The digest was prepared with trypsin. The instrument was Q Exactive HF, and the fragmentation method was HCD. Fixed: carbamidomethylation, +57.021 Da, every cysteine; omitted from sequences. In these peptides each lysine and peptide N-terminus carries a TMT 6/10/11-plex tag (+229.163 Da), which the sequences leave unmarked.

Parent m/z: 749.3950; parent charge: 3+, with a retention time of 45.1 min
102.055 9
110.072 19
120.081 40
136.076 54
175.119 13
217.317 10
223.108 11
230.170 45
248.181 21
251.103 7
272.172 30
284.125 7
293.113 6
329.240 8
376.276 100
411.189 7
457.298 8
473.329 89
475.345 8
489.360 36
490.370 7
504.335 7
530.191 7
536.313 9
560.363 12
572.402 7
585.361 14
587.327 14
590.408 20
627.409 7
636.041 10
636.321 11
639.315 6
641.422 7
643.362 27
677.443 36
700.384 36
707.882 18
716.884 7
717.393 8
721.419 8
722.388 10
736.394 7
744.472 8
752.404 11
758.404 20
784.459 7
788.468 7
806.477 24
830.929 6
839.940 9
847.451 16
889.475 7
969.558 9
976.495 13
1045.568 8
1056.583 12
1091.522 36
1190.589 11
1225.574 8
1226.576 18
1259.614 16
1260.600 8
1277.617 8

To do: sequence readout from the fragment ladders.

From precursor m/z 749.3950 and charge 3+, the neutral mass comes to 2245.163 Da.

The y series goes from the C-terminus, and its starting value is water plus a proton (19.018):
y1 376.276: +357.258 = K(+229.16)
y2 489.360: +113.084 = L/I
y3 590.408: +101.048 = T
y4 677.443: +87.035 = S
y5 806.477: +129.034 = E
y7 1056.583: +250.106 = a gap that could be S + Y
The gap from the last y ion to the whole peptide (MH+) is 1189.59, which corresponds to unidentified residues

In the b series, reading runs from the N-terminus and begins at a proton (1.007):
b1 329.240: +328.233 = V with the terminal +229.16
b 457.298: +128.058 = a gap that could be Q, or A + G
b 585.361: +128.063 = Q
b 700.384: +115.023 = D
b 847.451: +147.067 = F
b 976.495: +129.044 = E
b 1091.522: +115.027 = D
b 1190.589: +99.067 = V
b 1277.617: +87.028 = S

Given the precursor mass, the b ion at 1277.617 and the y ion at 806.477 break bonds that are 163.08 apart: Y

So far the sequence reads V<128.058>QDFEDVSYESTLK, with masses in place of the unread parts. L = Leu or Ile.

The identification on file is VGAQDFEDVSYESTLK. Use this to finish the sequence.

- GA: calculated 128.059, observed 128.058
Total: 2245.152 Da calculated, 2245.163 Da from the precursor.

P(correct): 99%
Ions assigned: imm(E) = 102.055, imm(F) = 120.081, imm(Y) = 136.076, int SY-CO = 223.108, cleaved tag = 230.170, int SY = 251.103, int YE = 293.113, b1+ = 329.240, y1+ = 376.276, b3+ = 457.298, y2+ = 489.360, y3-H2O+ = 572.402, b4+ = 585.361, y3+ = 590.408, y4+ = 677.443, b5+ = 700.384, y5-H2O+ = 788.468, y5+ = 806.477, b6+ = 847.451, b7+ = 976.495, y7+ = 1056.583, b8+ = 1091.522, b9+ = 1190.589, b10-H2O+ = 1259.614, b10-NH3+ = 1260.600, b10+ = 1277.617